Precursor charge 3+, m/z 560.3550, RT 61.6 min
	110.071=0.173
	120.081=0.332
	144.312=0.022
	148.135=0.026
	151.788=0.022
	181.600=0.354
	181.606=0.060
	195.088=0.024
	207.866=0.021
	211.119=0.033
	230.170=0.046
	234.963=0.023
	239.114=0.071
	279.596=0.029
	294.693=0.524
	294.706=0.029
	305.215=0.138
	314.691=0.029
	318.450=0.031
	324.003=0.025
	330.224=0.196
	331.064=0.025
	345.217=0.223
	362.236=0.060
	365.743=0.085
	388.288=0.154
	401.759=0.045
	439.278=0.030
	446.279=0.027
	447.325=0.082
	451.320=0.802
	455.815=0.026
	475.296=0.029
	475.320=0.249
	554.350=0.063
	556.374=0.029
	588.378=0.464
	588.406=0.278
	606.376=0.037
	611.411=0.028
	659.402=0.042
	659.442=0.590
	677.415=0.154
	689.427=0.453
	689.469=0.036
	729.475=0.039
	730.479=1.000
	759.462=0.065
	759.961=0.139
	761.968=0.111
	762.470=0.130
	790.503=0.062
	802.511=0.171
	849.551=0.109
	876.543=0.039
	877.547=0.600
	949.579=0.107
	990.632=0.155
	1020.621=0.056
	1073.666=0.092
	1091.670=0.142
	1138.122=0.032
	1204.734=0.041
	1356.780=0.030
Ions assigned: 451.32 is y1 +K[+304.2071] | 588.38 is y2 +H | 294.69 is y2 2+ | 689.43 is y3 +T | 345.22 is y3 2+ | 802.51 is y4 +L | 401.76 is y4 2+ | 949.58 is y5 +F | 475.30 is y5 2+ | 1020.62 is y6 +A | 1204.73 is y8 +LA | 362.24 is b1 +[+304.2071]-G | 475.32 is b2 +I | 588.41 is b3 +L | 659.44 is b4 +A | 730.48 is b5 +A | 877.55 is b6 +F | 990.63 is b7 +L | 1091.67 is b8 +T | 1073.67 is b8-H2O | 447.33 is a2 | 849.55 is a6 | 554.35 is precursor-H2O 3+ | 211.12 is internal-TH-CO | 239.11 is internal-TH | 110.07 is H immonium | 120.08 is F immonium | 305.22 is cleaved tag
Top hit: [+304.2071]-GILAAFLTHK[+304.2071] (0.99)
Chemical formula: C67[13C]14H133N15[15N]4O18
Calculated mass: 1678.0427 Da
Precursor error: +0.3 ppm
Bond coverage: 9 of 9
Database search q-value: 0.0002
Species: Mus musculus
Order taken from the database: none

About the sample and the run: The sample under study is from Mus musculus. Reduction, alkylation, SP3 cleanup, trypsin/Lys-C digestion, TMTpro-16plex labelling, pooling, basic pH reverse-phase fractionation (24 fractions, 12 analysed), stage-tip desalting, LC-MS/MS on Orbitrap Eclipse. Sample details: multiplex: pooled TMTpro-16plex channels of mixed experimental conditions. The sample was digested using trypsin. Instrument used: Orbitrap Eclipse. Fragmentation used: HCD.